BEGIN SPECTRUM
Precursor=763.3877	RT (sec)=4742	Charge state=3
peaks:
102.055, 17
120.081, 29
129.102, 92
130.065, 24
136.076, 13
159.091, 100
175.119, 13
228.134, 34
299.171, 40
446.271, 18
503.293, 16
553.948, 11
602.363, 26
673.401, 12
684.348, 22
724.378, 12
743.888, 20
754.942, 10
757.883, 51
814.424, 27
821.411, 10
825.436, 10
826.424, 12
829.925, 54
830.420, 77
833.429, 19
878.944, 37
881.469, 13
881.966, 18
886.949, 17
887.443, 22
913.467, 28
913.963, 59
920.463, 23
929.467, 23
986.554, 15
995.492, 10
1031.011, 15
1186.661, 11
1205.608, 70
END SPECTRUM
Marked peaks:
136.076	Imm-Y
159.091	Imm-W
175.119	y1
228.134	b2
299.171	b3
826.424	y7
881.966	y16-CH4SO 2+
913.963	y16 2+
995.492	y17 2+
1031.011	y18 2+
Likeliest peptide: INAYPSVDLVM[+15.9949]DKPN[+0.9840]GPVWR (low, 45%)

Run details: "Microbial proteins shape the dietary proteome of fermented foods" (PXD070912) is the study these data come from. Sample details: material: tempeh; extract: SDS lysate, S-Trap tryptic peptides. For digestion, trypsin was used. Instrument: Orbitrap Exploris 480; fragmentation: HCD.